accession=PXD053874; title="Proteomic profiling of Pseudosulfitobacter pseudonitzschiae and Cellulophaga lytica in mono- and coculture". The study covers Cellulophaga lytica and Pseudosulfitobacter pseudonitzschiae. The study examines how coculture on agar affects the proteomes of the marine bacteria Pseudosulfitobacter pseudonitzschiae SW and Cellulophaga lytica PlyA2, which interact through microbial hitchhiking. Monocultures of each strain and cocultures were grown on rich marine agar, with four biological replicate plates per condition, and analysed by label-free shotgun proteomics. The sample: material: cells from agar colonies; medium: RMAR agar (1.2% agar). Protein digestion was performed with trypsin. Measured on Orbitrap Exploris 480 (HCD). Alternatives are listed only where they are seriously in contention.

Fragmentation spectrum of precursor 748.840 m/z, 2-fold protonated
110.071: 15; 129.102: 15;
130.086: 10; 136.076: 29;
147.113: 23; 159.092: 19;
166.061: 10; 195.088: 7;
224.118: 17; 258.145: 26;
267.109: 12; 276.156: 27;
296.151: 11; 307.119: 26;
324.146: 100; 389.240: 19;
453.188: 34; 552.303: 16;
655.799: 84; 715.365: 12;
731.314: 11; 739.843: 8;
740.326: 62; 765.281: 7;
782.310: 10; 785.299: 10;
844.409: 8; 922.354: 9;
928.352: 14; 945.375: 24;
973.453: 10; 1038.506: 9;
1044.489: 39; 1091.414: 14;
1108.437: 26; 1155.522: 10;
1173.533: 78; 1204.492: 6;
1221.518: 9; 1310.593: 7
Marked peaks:
mz,ion
147.113,y1
276.156,y2
389.240,y3
552.303,y4
715.365,y5
844.409,y6
973.453,y7
1044.489,y8
1173.533,y9
1310.593,y10
655.799,y10²⁺
324.146,b2
453.188,b3
782.310,b6
945.375,b7
1108.437,b8
1221.518,b9
129.102,y1-H2O
130.086,y1-NH3
258.145,y2-H2O
1155.522,y9-H2O
296.151,a2
740.326,prec-NH3²⁺
267.109,internal HE
110.071,imm(H)
136.076,imm(Y)
159.092,imm(W)
Top hit: WHEAEEYYIEK (0.99)
Modifications: none; Molecular formula: C70H93N15O22; Calculated mass: 1495.6620 Da; Source protein: Trans-1,2-dihydrobenzene-1,2-diol dehydrogenase (Celly_2701, F0RAF5); Protein positions: 253-263; Precursor neutral mass: 1495.665 Da; Order taken from the database: none